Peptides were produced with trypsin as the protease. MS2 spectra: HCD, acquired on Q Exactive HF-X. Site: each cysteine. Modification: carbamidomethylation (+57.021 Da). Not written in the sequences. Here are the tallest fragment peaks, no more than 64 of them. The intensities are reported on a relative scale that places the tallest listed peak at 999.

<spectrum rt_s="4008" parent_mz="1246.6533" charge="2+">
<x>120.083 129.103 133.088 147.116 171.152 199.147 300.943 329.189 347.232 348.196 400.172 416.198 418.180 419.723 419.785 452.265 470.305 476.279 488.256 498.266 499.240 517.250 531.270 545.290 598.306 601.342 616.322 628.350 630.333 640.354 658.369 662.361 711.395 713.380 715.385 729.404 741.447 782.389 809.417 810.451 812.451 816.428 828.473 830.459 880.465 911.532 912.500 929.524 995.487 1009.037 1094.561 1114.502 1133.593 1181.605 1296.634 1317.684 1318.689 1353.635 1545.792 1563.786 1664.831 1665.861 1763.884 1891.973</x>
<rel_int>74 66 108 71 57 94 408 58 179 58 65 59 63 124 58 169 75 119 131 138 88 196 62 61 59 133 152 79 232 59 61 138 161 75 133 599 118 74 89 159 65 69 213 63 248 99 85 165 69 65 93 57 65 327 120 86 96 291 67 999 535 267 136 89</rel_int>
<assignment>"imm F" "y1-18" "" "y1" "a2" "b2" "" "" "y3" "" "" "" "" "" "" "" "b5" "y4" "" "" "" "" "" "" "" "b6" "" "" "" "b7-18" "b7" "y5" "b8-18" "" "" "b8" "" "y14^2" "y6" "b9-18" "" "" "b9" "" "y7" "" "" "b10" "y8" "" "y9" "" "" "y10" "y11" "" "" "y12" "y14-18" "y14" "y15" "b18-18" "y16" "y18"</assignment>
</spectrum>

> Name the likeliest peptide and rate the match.
- VVITGMGAVTPIGN(deam)SVDAFWESLK, probability 98%

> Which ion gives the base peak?
m/z 1563.786 is identified as y14, representing the last 14 residues (PIGNSVDAFWESLK), charge 1+.

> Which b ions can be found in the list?
b2, b5, b6, b7, b8, b9 and b10.

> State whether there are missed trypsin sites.
There are none.

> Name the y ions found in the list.
y1, y3, y4, y5, y6, y7, y8, y9, y10, y11, y12, y14, y15, y16 and y18.